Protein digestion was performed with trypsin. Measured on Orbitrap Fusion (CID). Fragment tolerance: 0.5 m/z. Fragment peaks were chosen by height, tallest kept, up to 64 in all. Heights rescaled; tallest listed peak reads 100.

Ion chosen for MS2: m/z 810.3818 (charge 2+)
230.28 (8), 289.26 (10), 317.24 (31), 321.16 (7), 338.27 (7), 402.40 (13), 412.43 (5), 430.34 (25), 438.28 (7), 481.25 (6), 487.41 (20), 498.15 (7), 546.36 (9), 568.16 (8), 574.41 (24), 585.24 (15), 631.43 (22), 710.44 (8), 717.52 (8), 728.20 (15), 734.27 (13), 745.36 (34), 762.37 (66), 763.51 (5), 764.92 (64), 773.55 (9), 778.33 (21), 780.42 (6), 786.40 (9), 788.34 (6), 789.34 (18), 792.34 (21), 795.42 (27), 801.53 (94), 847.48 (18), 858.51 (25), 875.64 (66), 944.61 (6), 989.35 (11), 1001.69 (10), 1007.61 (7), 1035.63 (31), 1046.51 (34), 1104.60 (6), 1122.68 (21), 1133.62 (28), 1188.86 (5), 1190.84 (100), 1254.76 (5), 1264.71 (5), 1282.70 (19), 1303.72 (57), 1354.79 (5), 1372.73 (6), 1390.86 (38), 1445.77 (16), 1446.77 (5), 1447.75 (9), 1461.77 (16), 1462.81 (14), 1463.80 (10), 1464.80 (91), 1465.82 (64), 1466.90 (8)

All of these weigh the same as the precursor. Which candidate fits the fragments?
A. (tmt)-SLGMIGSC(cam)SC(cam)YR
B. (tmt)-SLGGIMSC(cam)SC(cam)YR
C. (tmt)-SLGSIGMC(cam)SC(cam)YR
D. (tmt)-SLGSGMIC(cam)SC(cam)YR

The answer is D. Looking at matched b and y ions, we get 16 for A, 16 for B, 18 for C and 21 for D.

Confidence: very high
Labelled peaks: 289.26 -> a1 | 317.24 -> b1 | 321.16 -> y2-NH3 | 338.27 -> y2 | 402.40 -> a2 | 412.43 -> b2-H2O | 430.34 -> b2 | 481.25 -> y3-NH3 | 487.41 -> b3 | 546.36 -> a4 | 574.41 -> b4 | 585.24 -> y4 | 631.43 -> b5 | 745.36 -> y5 | 762.37 -> b6 | 763.51 -> b6 13C | 801.53 -> prec-H2O++ | 858.51 -> y6 | 875.64 -> b7 | 989.35 -> y7 | 1007.61 -> a8 | 1035.63 -> b8 | 1046.51 -> y8 | 1104.60 -> b9-H2O | 1122.68 -> b9 | 1133.62 -> y9 | 1254.76 -> a10 | 1264.71 -> b10-H2O | 1282.70 -> b10 | 1303.72 -> y11 | 1445.77 -> b11 | 1446.77 -> b11 13C